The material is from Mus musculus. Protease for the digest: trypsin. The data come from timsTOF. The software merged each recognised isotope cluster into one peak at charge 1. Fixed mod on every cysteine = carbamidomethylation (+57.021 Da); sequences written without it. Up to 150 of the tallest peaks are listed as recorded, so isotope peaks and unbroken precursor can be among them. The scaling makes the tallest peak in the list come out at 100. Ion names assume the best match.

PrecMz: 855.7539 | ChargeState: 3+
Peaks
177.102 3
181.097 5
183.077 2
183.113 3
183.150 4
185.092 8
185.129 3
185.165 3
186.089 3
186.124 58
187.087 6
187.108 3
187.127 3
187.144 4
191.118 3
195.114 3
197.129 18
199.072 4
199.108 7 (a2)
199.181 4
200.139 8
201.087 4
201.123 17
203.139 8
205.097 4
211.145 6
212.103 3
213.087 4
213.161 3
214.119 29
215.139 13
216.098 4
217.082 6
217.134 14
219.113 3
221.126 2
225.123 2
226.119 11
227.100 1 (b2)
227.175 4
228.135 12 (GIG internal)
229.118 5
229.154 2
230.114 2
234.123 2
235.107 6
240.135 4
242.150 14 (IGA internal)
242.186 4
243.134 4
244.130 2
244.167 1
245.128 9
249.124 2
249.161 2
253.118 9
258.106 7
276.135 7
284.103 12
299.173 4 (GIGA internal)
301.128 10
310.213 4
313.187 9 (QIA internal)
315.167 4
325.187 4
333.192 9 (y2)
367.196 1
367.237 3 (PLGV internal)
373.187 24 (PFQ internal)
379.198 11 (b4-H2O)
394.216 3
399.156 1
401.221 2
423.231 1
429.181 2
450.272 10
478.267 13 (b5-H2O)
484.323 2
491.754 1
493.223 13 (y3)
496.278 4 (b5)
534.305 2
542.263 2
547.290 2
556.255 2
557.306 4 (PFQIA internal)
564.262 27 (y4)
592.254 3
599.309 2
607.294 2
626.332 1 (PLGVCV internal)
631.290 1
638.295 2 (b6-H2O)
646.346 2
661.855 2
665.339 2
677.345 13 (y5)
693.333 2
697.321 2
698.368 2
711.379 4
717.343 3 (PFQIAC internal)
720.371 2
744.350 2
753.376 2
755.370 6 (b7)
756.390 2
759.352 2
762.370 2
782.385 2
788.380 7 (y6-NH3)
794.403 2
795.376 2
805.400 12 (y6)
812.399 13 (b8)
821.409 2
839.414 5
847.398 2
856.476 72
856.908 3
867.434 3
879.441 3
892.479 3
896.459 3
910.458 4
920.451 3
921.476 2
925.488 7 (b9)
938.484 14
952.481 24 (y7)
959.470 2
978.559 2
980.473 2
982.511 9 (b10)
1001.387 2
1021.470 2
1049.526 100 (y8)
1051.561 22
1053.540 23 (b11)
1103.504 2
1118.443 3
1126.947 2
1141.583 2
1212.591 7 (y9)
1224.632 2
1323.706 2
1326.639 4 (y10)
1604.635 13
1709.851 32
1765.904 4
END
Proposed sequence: EPLGVCVGIGAWNYPFQIACWK (almost certain)
Modified residues: only the fixed ones; Formula: C120H173N29O30S2; Calculated mass: 2564.2345 Da; Error: +2.1 ppm; Matched intensity: 36%; Species: Mus musculus; Observed mass: 2564.240 Da; Residues whose order the peaks leave open: E1-P2, L3-V5, C6-V7, W21-K22